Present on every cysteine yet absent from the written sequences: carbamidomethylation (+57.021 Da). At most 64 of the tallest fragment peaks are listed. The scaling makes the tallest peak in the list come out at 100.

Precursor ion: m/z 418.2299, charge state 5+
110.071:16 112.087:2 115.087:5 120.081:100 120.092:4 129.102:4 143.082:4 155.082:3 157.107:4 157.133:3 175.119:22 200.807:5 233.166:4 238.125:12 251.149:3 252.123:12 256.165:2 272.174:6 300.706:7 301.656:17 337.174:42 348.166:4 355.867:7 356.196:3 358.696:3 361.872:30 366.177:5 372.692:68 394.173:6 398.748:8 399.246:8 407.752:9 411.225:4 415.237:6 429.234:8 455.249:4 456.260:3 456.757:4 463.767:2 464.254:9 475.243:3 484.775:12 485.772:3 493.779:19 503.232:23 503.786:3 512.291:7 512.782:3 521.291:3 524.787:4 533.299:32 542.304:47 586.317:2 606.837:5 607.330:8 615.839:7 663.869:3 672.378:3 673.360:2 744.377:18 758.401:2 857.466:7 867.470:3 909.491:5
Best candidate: HLDHVAALFPGDVDRLRR (confidence 0.99)
Modified residues: none | Precursor mass error: -2.5 ppm | Intensity explained: 84% | Bond coverage: 12 of 17 | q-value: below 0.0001 | Precursor neutral mass: 2086.113 Da
Peak labels: 120.08: immonium F, 372.69: b7(2+), 542.30: y9(2+), 337.17: b6(2+), 533.30: y9-H2O(2+), 361.87: y9(3+), 503.23: b4, 175.12: y1, 493.78: y8(2+), 744.38: b7, 301.66: b5(2+), 110.07: immonium H, 252.12: b4(2+), 484.78: y8-H2O(2+), 407.75: y6(2+), 429.23: b8(2+), 398.75: y6-H2O(2+), 607.33: y10-NH3(2+), 615.84: y10(2+), 857.47: b8, 300.71: y4(2+), 415.24: internal LFPG, 272.17: y6(3+), 606.84: y10-H2O(2+), 366.18: b3, 200.81: y4(3+), 115.09: internal AA-CO, 348.17: b3-H2O, 157.11: y1-H2O, 143.08: internal AA, 456.76: y7-NH3(2+), 251.15: b2, 475.24: a4, 456.26: y7-H2O(2+), 672.38: y11(2+), 155.08: internal PG, 663.87: y11-NH3(2+), 256.17: internal AAL, 112.09: immonium R-NH3

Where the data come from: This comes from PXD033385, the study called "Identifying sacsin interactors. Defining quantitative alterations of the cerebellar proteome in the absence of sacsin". Species listed for the study: Homo sapiens and Mus musculus. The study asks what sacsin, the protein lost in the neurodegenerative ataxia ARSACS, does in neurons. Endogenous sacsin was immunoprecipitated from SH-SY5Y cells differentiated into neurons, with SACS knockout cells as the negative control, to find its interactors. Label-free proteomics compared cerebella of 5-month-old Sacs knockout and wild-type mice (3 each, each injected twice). Sample details: strain: C57BL/6; material: cerebellum; genotype: Sacs knockout; extract: whole tissue lysate (8 M urea); method: Orbitrap Exploris 480. Cleaved with trypsin. The peptide ions were fragmented by HCD.